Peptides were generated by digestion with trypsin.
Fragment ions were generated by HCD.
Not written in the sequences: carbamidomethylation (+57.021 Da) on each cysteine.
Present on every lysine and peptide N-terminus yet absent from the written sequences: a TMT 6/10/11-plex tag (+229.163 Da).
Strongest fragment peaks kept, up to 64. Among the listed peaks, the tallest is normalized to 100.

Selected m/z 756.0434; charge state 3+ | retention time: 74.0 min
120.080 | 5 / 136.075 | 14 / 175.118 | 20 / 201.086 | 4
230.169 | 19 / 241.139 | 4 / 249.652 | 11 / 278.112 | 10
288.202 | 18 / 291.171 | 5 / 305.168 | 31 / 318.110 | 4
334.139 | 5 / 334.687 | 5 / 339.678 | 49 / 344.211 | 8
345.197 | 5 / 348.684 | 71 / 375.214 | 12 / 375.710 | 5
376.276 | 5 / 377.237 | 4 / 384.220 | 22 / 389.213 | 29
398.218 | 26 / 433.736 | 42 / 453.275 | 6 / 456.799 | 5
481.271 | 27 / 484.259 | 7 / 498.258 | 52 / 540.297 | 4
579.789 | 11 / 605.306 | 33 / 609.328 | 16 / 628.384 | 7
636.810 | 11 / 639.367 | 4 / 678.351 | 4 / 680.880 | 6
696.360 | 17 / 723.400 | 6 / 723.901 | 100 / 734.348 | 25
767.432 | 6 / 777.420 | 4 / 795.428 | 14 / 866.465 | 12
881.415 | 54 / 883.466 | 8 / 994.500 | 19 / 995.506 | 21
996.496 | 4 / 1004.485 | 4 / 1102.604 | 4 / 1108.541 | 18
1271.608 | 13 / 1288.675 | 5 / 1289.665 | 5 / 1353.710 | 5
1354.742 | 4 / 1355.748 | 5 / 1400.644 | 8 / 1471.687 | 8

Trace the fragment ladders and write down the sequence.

Precursor record: m/z 756.0434 | charge 3+ | neutral mass 2265.108 Da.

y series, read from the C-terminus, starting from water plus a proton (19.018):
y1 175.118: +156.100 = R
y2 288.202: +113.084 = L/I
y? 605.306: +317.104 = maybe M + W; order not shown
y? 734.348: +129.042 = E
y? 881.415: +147.067 = F
y? 994.500: +113.085 = L/I
y? 1108.541: +114.041 = N
y? 1271.608: +163.067 = Y
y? 1400.644: +129.036 = E
y? 1471.687: +71.043 = A
Final y -> MH+: 794.43 = a gap, left open

b series, N-terminal end first, starting from the mass of a proton (1.007):
b1 344.211: +343.204 = N with the terminal +229.16
b2 481.271: +137.060 = H
b3 609.328: +128.057 = Q
b4 696.360: +87.032 = S
b5 795.428: +99.068 = V
b6 866.465: +71.037 = A
b7 995.506: +129.041 = E

So far the sequence reads NHQSVAEYNLFE[gap 317.104]LR, with masses in place of the unread parts. L is written for L/I.

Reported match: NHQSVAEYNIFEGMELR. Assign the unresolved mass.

Gap 317.104 -> GME (317.105)
Calculated mass 2265.105 Da; observed 2265.108 Da.

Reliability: 0.99
Assigned peaks:
348.684,b4^2
881.415,y7
498.258,b7^2
339.678,b4-H2O^2
433.736,b6^2
605.306,y5
305.168,b3^2
389.213,b5-H2O^2
481.271,b2
398.218,b5^2
734.348,y6
995.506,b7
175.118,y1
230.169,cleaved tag
994.500,y8
1108.541,y9
288.202,y2
696.360,b4
609.328,b3
795.428,b5
136.075,Imm-Y
1271.608,y10
866.465,b6
579.789,b8^2
636.810,b9^2
278.112,int(YN)
1400.644,y11
344.211,b1
1471.687,y12
767.432,a5
453.275,a2
120.080,Imm-F
334.139,int(FEG)
678.351,b4-H2O
318.110,int(EGM)
777.420,b5-H2O
241.139,b2^2
201.086,int(AE)